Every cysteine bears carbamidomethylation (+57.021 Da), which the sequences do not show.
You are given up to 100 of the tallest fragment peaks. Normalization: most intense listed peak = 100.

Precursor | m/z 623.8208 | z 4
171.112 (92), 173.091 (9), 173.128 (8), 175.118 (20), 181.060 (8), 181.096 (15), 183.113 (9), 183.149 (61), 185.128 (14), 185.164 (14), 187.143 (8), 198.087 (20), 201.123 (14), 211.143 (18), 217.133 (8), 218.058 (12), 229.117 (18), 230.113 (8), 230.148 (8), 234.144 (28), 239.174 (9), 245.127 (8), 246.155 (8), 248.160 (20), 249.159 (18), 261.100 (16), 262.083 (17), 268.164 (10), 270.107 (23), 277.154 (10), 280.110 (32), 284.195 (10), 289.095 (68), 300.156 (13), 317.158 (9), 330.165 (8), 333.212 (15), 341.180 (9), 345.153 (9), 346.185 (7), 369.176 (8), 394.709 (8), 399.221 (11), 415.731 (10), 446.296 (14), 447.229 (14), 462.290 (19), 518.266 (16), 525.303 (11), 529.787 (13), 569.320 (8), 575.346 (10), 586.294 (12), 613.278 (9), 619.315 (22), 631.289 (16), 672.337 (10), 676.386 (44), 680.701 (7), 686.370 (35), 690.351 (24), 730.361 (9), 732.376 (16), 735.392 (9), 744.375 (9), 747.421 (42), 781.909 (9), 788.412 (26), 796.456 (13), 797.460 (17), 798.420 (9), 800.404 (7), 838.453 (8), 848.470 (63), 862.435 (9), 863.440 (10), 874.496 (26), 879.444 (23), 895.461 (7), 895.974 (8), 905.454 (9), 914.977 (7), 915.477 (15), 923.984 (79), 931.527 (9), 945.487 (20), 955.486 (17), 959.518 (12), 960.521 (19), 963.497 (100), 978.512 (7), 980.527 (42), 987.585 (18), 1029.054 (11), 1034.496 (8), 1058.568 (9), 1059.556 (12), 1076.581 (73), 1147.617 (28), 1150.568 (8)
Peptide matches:
1) AGCFPLGNLTRPYKEPNDTLTK, probability 0.99
Mods: only the fixed ones; Formula: C110H174N30O34S; Precursor error: +0.5 ppm; Backbone bonds with an ion: 10 of 21; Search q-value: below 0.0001; From protein: Acyl-coenzyme A dehydrogenase (PHATRDRAFT_11014, B7FTR6)
Identified fragments: y2+ = 248.160 | y4+ = 462.290 | y6++ = 346.185 | y7+ = 788.412 | y7++ = 394.709 | y13++ = 781.909 | y14++ = 838.453 | y16++ = 923.984 | y17++ = 980.527 | y18++ = 1029.054 | y18+++ = 686.370 | y19+++ = 735.392 | b3+ = 289.095 | y2-H2O+ = 230.148 | y16-H2O++ = 914.977 | y16-NH3++ = 915.477 | a3+ = 261.100 | p-H2O++++ = 619.315 | internal PLG = 268.164 | internal DTL = 330.165
Further peaks fit a co-eluting peptide: VALDTATELVSK/2 at m/z 623.85, with b2+ = 171.112 | y2+ = 234.144 | b3+ = 284.195 | y3+ = 333.212 | b4+ = 399.221 | y4+ = 446.296 | y6+ = 676.386 | y7+ = 747.421 | y8+ = 848.470 | y9+ = 963.497 | y10+ = 1076.581 | y11+ = 1147.617

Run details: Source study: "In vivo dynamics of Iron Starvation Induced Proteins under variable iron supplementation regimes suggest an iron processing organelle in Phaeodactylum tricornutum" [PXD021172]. The biological source of the sample is Phaeodactylum tricornutum. Sample details: material: cells. Digestion protease: trypsin. Instrument used: Q Exactive Plus.